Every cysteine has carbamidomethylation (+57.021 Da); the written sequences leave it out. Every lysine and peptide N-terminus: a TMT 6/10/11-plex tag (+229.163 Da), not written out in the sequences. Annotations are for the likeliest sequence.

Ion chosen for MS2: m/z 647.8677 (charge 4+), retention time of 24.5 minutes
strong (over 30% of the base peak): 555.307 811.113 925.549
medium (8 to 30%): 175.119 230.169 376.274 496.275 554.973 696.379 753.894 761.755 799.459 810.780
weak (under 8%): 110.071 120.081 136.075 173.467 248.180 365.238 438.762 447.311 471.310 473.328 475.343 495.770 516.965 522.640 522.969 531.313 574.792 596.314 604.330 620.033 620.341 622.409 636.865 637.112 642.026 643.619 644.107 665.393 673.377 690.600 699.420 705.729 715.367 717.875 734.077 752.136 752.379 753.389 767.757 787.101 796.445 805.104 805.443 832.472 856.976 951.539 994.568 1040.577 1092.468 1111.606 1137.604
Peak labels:
555.31 b9+++
925.55 y7
496.28 b5++
799.46 y11++
175.12 y1
696.38 b12+++
230.17 cleaved tag
805.44 b15+++
438.76 b4++
642.03 b11+++
604.33 b10+++
767.76 b14+++
734.08 b13+++
856.98 y12++
136.08 immonium Y
120.08 immonium F
699.42 y9++
1040.58 y8
596.31 b7++
665.39 y5
516.97 b8+++
Interpretation: SSKDDAEKN(+0.98)FIYLTIR [confident, 99%]
Mods: deamidation on N9; Mass error: -1.9 ppm; Bonds covered: 11 of 15; Protein: Putative Co-chaperone protein (CTHT_0005590, G0RY65); Position in protein: 16-31; Species: Chaetomium thermophilum

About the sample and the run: The sample was prepared from Thermochaetoides thermophila. Sample details: strain: CGMCC 3.17990; material: mycelium; medium: CCM medium; time: 3 days growth; temperature: 30, 50 and 55 °C mixed in one TMT set; fraction: 5. The proteins had been digested by trypsin. Peptides were fragmented with HCD and the spectra were recorded on Q Exactive Plus.